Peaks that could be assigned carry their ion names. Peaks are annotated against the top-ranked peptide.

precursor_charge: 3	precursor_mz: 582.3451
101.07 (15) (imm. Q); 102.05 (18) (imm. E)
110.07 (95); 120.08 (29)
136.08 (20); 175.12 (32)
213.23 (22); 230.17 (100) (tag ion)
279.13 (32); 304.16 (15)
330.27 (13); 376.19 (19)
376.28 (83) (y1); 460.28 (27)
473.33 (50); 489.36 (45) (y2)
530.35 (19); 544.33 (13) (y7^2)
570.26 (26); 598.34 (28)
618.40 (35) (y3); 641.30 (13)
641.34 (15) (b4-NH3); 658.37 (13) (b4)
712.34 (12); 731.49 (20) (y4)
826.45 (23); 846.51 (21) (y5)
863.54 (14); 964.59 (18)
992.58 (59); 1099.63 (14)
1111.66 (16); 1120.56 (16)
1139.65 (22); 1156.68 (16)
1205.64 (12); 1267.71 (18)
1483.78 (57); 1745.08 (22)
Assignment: NGEK[+229.1629]LQDLELK[+229.1629] - near certain, 99%
Modified residues: a TMT 6/10/11-plex tag on K4 and a TMT 6/10/11-plex tag on K11; Chemical formula: C71[13C]8H135N17[15N]2O24; Monoisotopic mass: 1744.0136 Da; Precursor error: -0.1 ppm; Explained intensity: 33%; Cleavages seen: 6 of 10; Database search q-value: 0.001; Protein: Vigilin (HDLBP, Q00341); Protein's organism: Homo sapiens; Stretches of unproven order: N1-K4, L5-Q6

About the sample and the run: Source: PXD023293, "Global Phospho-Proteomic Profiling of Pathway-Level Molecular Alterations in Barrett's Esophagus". The sample was obtained from Homo sapiens. Sample details: material: esophageal biopsy; multiplexed: Barrett's esophagus, paired adjacent normal and non-Barrett's control biopsies. Proteolysis was carried out with trypsin. Mass spectrometer used: Q Exactive HF-X. Fragments with a clear isotope pattern were recalculated as singly charged ions.